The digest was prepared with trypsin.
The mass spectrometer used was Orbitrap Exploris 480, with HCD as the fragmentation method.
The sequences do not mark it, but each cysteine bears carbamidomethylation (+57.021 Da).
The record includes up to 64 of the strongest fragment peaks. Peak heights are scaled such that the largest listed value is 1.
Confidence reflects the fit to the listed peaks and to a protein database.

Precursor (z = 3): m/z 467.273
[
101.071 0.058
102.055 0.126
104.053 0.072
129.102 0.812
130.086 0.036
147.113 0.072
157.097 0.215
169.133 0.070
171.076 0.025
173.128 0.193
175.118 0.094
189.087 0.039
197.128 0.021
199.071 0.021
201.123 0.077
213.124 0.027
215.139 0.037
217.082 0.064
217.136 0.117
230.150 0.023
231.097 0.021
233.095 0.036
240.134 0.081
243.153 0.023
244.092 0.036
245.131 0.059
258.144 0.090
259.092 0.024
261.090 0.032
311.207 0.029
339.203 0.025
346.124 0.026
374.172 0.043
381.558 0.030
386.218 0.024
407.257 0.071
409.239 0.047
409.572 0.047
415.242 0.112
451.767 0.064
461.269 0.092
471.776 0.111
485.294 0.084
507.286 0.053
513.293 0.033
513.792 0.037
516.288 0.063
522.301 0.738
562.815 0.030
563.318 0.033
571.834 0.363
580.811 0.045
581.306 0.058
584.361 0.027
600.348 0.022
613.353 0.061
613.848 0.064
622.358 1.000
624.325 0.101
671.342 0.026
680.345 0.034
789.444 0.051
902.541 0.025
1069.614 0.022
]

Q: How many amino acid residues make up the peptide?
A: 13 amino acid residues.

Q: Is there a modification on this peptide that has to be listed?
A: None to report.

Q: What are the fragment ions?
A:
- 622.358: y11^2
- 129.102: a2
- 522.301: y9^2
- 571.834: y10^2
- 157.097: b2
- 173.128: int. VT-CO
- 102.055: immonium E
- 415.242: y11^3
- 471.776: y8^2
- 175.118: y1
- 461.269: p-H2O^3
- 258.144: b3
- 485.294: y4
- 240.134: b3-H2O
- 201.123: int. VT
- 407.257: y7^2
- 169.133: int. VP-CO
- 613.848: y11-NH3^2
- 613.353: b12^2
- 513.792: y9-NH3^2
- 513.293: y9-H2O^2
- 563.318: y10-NH3^2
- 381.558: y10^3
- 584.361: y5
- 339.203: b4-H2O
- 230.150: a3
- 243.153: y4^2
- 231.097: int. TE
- 197.128: int. VP

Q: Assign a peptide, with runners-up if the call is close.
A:
1) GVTVTETKVPGRR (0.99)